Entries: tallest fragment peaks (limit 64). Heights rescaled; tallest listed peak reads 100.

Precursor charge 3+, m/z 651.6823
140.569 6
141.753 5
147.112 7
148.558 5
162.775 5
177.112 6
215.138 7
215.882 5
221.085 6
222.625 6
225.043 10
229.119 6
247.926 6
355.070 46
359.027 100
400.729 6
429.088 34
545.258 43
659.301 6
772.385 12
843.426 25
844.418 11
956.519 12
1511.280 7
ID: GVQSILDGNILAINPGEDK
Conf.: 0.90
Modifications: none
Matched intensity: 28%
Bonds covered: 6 of 18
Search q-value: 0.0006
Protein: Clustered mitochondria protein homolog (clu-1, P34466)
Protein positions: 395-413
Residues the ladder does not order: G1-I10, P15-D18
Fragment assignments: 147.11: y1; 545.26: y5; 659.30: y6; 772.39: y7; 843.43: y8; 956.52: y9

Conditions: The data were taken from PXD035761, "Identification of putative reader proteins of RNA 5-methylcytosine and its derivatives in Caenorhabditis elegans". Taxon: Caenorhabditis elegans. Sample conditions: material: whole worm lysate, RNA bait pulldown; time: gravid adult; medium: NGM plates with E. coli HB101. The sample was digested using trypsin. Data acquired on Q Exactive. Peaks come from MaxQuant's processed lists, in which most multiply charged fragments are given as 1+.